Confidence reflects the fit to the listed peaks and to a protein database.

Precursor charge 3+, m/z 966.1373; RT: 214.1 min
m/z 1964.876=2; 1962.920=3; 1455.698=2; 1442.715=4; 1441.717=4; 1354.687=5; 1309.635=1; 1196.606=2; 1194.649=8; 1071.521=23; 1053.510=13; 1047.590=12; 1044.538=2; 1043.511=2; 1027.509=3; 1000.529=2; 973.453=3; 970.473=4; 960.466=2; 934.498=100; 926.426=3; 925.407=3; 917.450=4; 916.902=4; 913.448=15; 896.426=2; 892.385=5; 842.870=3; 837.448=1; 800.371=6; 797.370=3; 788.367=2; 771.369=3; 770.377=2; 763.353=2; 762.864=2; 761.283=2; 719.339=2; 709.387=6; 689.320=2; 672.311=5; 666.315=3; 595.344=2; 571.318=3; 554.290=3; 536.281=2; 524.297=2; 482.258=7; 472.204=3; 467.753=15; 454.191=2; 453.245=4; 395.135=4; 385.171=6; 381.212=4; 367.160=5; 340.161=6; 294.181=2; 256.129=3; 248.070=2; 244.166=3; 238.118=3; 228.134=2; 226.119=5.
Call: GLSNYHQLGTPGTESC[Carbamidomethyl]FIPQNLTSFK, 99%
Modified residues: carbamidomethylation on C16
Formula: C128H194N34O41S
Error: +1.4 ppm
Bond coverage: 16 of 25
Peak annotations:
m/z 1964.876=2 <unassigned>; 1962.920=3 <b18>; 1455.698=2 <b14>; 1442.715=4 <y12 M+1>; 1441.717=4 <y12>; 1354.687=5 <y11>; 1309.635=1 <b13-NH3>; 1196.606=2 <unassigned>; 1194.649=8 <y10>; 1071.521=23 <b10>; 1053.510=13 <b10-H2O>; 1047.590=12 <y9>; 1044.538=2 <unassigned>; 1043.511=2 <unassigned>; 1027.509=3 <unassigned>; 1000.529=2 <unassigned>; 973.453=3 <b18-NH3(2+)>; 970.473=4 <b9>; 960.466=2 <p-NH3(3+)>; 934.498=100 <y8>; 926.426=3 <unassigned>; 925.407=3 <b17(2+)>; 917.450=4 <unassigned>; 916.902=4 <b17-NH3(2+)>; 913.448=15 <b8>; 896.426=2 <b8-NH3>; 892.385=5 <unassigned>; 842.870=3 <b16-H2O(2+)>; 837.448=1 <y7>; 800.371=6 <b7>; 797.370=3 <unassigned>; 788.367=2 <unassigned>; 771.369=3 <unassigned>; 770.377=2 <unassigned>; 763.353=2 <b15-NH3(2+)>; 762.864=2 <b15-H2O(2+)>; 761.283=2 <unassigned>; 719.339=2 <b14-H2O(2+)>; 709.387=6 <y6>; 689.320=2 <unassigned>; 672.311=5 <b6>; 666.315=3 <unassigned>; 595.344=2 <y5>; 571.318=3 <unassigned>; 554.290=3 <internal PQNLT>; 536.281=2 <unassigned>; 524.297=2 <y9(2+)>; 482.258=7 <y4>; 472.204=3 <internal PGTES>; 467.753=15 <y8(2+)>; 454.191=2 <unassigned>; 453.245=4 <internal IPQN>; 395.135=4 <internal SC[Carbamidomethyl]F>; 385.171=6 <internal PGTE>; 381.212=4 <y3>; 367.160=5 <unassigned>; 340.161=6 <internal PQN>; 294.181=2 <y2>; 256.129=3 <internal GTP>; 248.070=2 <internal SC[Carbamidomethyl]>; 244.166=3 <unassigned>; 238.118=3 <internal GTP-H2O>; 228.134=2 <internal NL>; 226.119=5 <internal PQ>.

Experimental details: The sample under study is from Homo sapiens. Recorded for this sample: strain: LoVo. The method of fragmentation was HCD.